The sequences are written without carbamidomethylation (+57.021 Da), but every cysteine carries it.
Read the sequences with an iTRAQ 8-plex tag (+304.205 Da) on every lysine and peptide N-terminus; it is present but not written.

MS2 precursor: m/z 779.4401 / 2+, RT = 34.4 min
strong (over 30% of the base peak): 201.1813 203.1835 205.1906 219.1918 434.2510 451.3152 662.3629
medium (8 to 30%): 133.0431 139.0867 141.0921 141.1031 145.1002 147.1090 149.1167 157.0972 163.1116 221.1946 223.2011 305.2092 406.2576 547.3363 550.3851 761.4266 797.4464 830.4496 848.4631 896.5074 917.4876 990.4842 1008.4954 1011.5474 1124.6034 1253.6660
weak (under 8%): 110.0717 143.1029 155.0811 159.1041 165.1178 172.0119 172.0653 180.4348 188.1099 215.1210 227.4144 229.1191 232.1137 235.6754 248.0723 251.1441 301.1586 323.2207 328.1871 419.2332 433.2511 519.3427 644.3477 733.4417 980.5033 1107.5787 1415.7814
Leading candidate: EIDVSCVK
Assignment confidence: almost certain, 99%
Modifications: only the fixed ones
Molecular formula: C53[13C]14H116N16[15N]2O21S
Calculated monoisotopic mass: 1556.8694 Da
Error: -2.4 ppm
Intensity explained: 48%
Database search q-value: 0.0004
Precursor neutral mass: 1556.866 Da
Residues whose order the peaks leave open: none
Fragment annotation:
imm C(cam): 133.04
internal ID: 229.12
whole tag: 305.21
internal IDV: 328.19
a1: 406.26
b1: 434.25
y1: 451.32
a2: 519.34
b2: 547.34
y2: 550.39
b3-H2O: 644.35
b3: 662.36
b4: 761.43
y4: 797.45
b5-H2O: 830.45
b5: 848.46
y5: 896.51
a6: 980.50
b6-H2O: 990.48
b6: 1008.50
y6: 1011.55

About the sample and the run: The origin of the sample is Capra hircus. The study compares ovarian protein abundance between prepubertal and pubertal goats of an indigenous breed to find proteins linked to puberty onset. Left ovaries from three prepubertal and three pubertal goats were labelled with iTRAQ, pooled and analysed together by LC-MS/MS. Sample details: strain: Anhui white goat; material: ovary; itraq mix: prepubertal and pubertal ovaries. Peptides were produced with trypsin as the protease. Instrument: Q Exactive HF.